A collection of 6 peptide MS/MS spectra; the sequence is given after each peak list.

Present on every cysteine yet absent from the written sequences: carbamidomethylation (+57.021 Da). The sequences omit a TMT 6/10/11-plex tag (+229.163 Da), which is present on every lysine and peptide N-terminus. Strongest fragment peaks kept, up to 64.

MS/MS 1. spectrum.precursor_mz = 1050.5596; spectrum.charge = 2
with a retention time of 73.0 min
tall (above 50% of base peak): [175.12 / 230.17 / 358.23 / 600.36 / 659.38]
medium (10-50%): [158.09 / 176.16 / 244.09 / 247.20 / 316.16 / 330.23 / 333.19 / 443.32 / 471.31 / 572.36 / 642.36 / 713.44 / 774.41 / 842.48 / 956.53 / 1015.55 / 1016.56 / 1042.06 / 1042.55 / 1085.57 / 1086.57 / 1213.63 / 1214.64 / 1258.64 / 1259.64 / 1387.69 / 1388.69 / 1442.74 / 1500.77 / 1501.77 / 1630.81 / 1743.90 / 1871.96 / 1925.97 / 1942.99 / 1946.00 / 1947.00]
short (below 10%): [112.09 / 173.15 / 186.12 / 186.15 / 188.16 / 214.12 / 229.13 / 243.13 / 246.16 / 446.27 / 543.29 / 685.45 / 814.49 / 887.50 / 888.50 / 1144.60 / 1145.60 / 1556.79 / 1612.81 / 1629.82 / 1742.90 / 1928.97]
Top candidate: QLELENEQLDNVISAR
Confidence: 99%
Runners-up: -
Matched intensity: 72%
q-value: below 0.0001
Source protein: NADPH:adrenodoxin oxidoreductase, mitochondrial (dare, Q9V3T9)
Organism: Drosophila melanogaster
Measured neutral mass: 2099.105 Da
Order taken from the database: N11-V12
Labelled peaks: 112.09 = imm(R-NH3); 158.09 = y1-NH3+; 175.12 = y1+; 186.12 = int. NV-CO; 214.12 = int. NV; 229.13 = y2-NH3+; 230.17 = whole tag; 243.13 = int. LE; 244.09 = int. EN; 246.16 = y2+; 316.16 = y3-NH3+; 330.23 = a1+; 333.19 = y3+; 358.23 = b1+; 443.32 = a2+; 446.27 = y4+; 471.31 = b2+; 572.36 = a3+; 600.36 = b3+; 642.36 = y6-NH3+; 659.38 = y6+; 685.45 = a4+; 713.44 = b4+; 774.41 = y7+; 814.49 = a5+; 842.48 = b5+; 887.50 = y8+; 888.50 = y8+ M+1; 956.53 = b6+; 1015.55 = y9+; 1016.56 = y9+ M+1; 1085.57 = b7+; 1086.57 = b7+ M+1; 1144.60 = y10+; 1145.60 = y10+ M+1; 1213.63 = b8+; 1214.64 = b8+ M+1; 1258.64 = y11+; 1259.64 = y11+ M+1; 1387.69 = y12+; 1500.77 = y13+; 1629.82 = y14+; 1742.90 = y15+

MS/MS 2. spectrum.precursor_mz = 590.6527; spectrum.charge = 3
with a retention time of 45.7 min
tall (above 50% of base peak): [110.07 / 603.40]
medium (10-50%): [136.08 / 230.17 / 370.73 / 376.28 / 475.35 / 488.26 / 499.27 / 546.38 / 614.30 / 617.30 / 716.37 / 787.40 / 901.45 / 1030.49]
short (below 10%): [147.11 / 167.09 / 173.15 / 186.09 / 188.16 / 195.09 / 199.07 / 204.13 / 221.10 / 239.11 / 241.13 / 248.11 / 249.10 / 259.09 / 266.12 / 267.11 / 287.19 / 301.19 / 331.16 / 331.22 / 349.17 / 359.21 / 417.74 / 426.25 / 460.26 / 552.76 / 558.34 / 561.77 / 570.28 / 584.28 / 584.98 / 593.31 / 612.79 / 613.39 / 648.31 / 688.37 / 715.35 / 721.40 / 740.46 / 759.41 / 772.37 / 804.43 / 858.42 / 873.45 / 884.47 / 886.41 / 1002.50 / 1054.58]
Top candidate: EEEVANEHGAVK
Confidence: 99%
Runners-up: -
Matched intensity: 79%
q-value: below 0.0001
Source protein: Proteasome subunit alpha type-7-1 (Prosalpha4, P22769)
Organism: Drosophila melanogaster
Measured neutral mass: 1768.936 Da
Order taken from the database: none
Labelled peaks: 110.07 = imm(H); 167.09 = int. HG-CO; 186.09 = int. AN; 195.09 = int. HG; 230.17 = whole tag; 239.11 = int. EH-CO; 249.10 = int. EH-H2O; 259.09 = int. EE; 266.12 = int. HGA; 267.11 = int. EH; 331.22 = a1+; 359.21 = b1+; 370.73 = y5++; 376.28 = y1+; 426.25 = y6-H2O++; 460.26 = a2+; 475.35 = y2+; 488.26 = b2+; 546.38 = y3+; 584.28 = b8++; 584.98 = p-NH3+++; 603.40 = y4+; 612.79 = b9++; 617.30 = b3+; 648.31 = b10++; 688.37 = a4+; 716.37 = b4+; 740.46 = y5+; 759.41 = a5+; 787.40 = b5+; 873.45 = a6+; 901.45 = b6+; 1002.50 = a7+; 1030.49 = b7+; 1054.58 = y8+

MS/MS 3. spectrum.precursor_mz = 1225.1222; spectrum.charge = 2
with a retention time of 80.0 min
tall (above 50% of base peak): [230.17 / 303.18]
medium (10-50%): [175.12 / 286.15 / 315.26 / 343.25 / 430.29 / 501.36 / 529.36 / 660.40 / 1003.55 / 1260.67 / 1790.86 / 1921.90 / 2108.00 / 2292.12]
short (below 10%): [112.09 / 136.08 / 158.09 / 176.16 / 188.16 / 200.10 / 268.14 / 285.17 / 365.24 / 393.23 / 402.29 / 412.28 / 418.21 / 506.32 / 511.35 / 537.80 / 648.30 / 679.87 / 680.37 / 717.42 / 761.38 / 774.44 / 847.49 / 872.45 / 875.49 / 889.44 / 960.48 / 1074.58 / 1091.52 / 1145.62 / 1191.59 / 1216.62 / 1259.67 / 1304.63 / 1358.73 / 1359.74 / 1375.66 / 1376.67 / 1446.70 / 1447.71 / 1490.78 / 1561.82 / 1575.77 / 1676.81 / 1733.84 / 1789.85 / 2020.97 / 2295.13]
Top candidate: ISVMGGTQAANVMAQITEDQR
Confidence: 99%
Runners-up: -
Matched intensity: 80%
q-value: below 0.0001
Source protein: Probable methylcrotonoyl-CoA carboxylase beta chain, mitochondrial (Mccc2, Q9V9A7)
Organism: Drosophila melanogaster
Measured neutral mass: 2448.230 Da
Order taken from the database: T17-E18
Labelled peaks: 112.09 = imm(R-NH3); 158.09 = y1-NH3+; 175.12 = y1+; 200.10 = int. QA; 230.17 = whole tag; 285.17 = y2-H2O+; 286.15 = y2-NH3+; 303.18 = y2+; 315.26 = a1+; 343.25 = b1+; 402.29 = a2+; 412.28 = b2-H2O+; 418.21 = y3+; 430.29 = b2+; 501.36 = a3+; 511.35 = b3-H2O+; 529.36 = b3+; 648.30 = y5+; 660.40 = b4+; 717.42 = b5+; 761.38 = y6+; 774.44 = b6+; 847.49 = a7+; 875.49 = b7+; 889.44 = y7+; 960.48 = y8+; 1003.55 = b8+; 1074.58 = b9+; 1091.52 = y9+; 1145.62 = b10+; 1216.62 = p-NH3++; 1259.67 = b11+; 1260.67 = b11+ M+1; 1304.63 = y11+; 1358.73 = b12+; 1359.74 = b12+ M+1; 1375.66 = y12+; 1376.67 = y12+ M+1; 1446.70 = y13+; 1447.71 = y13+ M+1; 1789.85 = y17+

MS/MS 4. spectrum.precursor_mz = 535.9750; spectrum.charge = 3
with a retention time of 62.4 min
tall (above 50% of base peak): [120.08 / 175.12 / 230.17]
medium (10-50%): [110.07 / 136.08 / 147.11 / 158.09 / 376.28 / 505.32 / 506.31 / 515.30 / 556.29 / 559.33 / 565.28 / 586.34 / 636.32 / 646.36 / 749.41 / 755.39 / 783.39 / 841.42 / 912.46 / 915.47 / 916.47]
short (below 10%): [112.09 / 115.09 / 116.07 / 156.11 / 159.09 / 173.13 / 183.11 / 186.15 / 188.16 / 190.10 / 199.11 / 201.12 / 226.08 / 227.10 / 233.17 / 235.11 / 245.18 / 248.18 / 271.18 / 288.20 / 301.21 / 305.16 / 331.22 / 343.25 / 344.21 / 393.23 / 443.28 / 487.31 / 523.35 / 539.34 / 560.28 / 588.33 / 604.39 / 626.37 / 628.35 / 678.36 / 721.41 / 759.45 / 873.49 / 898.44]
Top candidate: TIDSLNEVEK
Confidence: 90%
Runners-up: -
Matched intensity: 20%
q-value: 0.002
Source protein: 26S proteasome non-ATPase regulatory subunit 1 (Rpn2, Q9V3P6)
Organism: Drosophila melanogaster
Measured neutral mass: 1604.903 Da
Order taken from the database: I2-D3
Labelled peaks: 230.17 = whole tag; 331.22 = b1+; 376.28 = y1+; 487.31 = y2-H2O+; 505.32 = y2+; 559.33 = b3+; 604.39 = y3+; 628.35 = b4-H2O+; 646.36 = b4+; 759.45 = b5+; 873.49 = b6+

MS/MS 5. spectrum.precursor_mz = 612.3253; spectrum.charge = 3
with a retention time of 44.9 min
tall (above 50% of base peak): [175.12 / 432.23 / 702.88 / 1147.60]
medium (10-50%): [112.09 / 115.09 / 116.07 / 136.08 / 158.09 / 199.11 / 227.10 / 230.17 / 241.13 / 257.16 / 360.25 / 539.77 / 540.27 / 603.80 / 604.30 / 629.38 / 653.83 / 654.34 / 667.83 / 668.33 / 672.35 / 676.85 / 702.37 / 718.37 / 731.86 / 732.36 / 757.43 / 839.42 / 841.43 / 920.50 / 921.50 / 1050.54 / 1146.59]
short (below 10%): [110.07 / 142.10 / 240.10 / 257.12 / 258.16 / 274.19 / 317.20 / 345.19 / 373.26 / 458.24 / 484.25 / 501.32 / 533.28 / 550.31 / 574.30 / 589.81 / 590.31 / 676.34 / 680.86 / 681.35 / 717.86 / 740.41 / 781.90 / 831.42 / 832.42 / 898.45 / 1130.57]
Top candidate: SDTRPEYQQQVVR
Confidence: 99%
Runners-up: -
Matched intensity: 54%
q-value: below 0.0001
Source protein: SD01848p (CPT2, Q8MQY1)
Organism: Drosophila melanogaster
Measured neutral mass: 1833.954 Da
Order taken from the database: P5-E6
Labelled peaks: 112.09 = imm(R-NH3); 136.08 = imm(Y); 158.09 = y1-NH3+; 175.12 = y1+; 199.11 = int. PE-CO; 227.10 = int. PE; 230.17 = whole tag; 257.12 = int. QQ; 257.16 = y2-NH3+; 258.16 = int. TR; 274.19 = y2+; 317.20 = b1+; 345.19 = b4++; 373.26 = y3+; 432.23 = b2+; 458.24 = b6++; 484.25 = int. TRPE; 501.32 = y4+; 533.28 = b3+; 539.77 = b7++; 540.27 = b7++ M+1; 603.80 = b8++; 604.30 = b8++ M+1; 629.38 = y5+; 667.83 = b9++; 672.35 = b4-NH3+; 702.37 = y11++; 731.86 = b10++; 740.41 = y6-NH3+; 757.43 = y6+; 898.45 = b6-NH3+; 920.50 = y7+; 921.50 = y7+ M+1; 1146.59 = y9+

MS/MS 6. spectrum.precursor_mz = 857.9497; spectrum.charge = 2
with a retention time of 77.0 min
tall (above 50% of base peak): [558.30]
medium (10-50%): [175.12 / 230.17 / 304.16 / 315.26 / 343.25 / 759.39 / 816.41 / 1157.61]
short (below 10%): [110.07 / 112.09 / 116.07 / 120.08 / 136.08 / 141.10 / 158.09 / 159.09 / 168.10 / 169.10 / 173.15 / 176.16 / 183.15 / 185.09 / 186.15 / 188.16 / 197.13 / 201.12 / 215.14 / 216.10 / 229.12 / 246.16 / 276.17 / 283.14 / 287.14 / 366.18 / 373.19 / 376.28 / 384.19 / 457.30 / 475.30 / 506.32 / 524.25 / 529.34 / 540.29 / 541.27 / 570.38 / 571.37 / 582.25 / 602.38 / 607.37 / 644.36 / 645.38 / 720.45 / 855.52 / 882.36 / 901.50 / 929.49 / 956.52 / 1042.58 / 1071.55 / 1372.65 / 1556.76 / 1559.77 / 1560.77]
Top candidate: LWDDGIIDPANTR
Confidence: 99%
Runners-up: -
Matched intensity: 74%
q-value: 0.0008
Source protein: Probable methylcrotonoyl-CoA carboxylase beta chain, mitochondrial (Mccc2, Q9V9A7)
Organism: Drosophila melanogaster
Measured neutral mass: 1713.885 Da
Order taken from the database: P9-N11
Labelled peaks: 112.09 = imm(R-NH3); 141.10 = int. PA-CO; 158.09 = y1-NH3+; 159.09 = imm(W); 169.10 = int. PA; 175.12 = y1+; 201.12 = int. ID-CO; 216.10 = int. NT; 229.12 = int. ID; 230.17 = whole tag; 276.17 = y2+; 283.14 = int. PAN; 287.14 = int. ANT; 315.26 = a1+; 343.25 = b1+; 373.19 = y3-NH3+; 384.19 = int. PANT; 529.34 = b2+; 540.29 = y5-H2O+; 541.27 = y5-NH3+; 558.30 = y5+; 644.36 = b3+; 759.39 = b4+; 816.41 = b5+; 901.50 = a6+; 929.49 = b6+; 956.52 = y9+; 1042.58 = b7+; 1071.55 = y10+; 1157.61 = b8+; 1372.65 = y12+

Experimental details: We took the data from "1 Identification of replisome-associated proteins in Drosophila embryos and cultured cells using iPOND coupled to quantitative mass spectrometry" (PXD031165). Material from Drosophila melanogaster was analysed. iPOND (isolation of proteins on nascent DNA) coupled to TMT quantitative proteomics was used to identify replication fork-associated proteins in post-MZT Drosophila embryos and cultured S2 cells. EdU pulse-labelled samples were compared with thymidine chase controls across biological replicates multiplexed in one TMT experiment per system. Experimental condition: extract: iPOND streptavidin pull-down of EdU-labelled nascent chromatin; multiplexed conditions: EdU pulse and thymidine chase replicates. Peptides were produced with trypsin as the protease. Fragmented using HCD.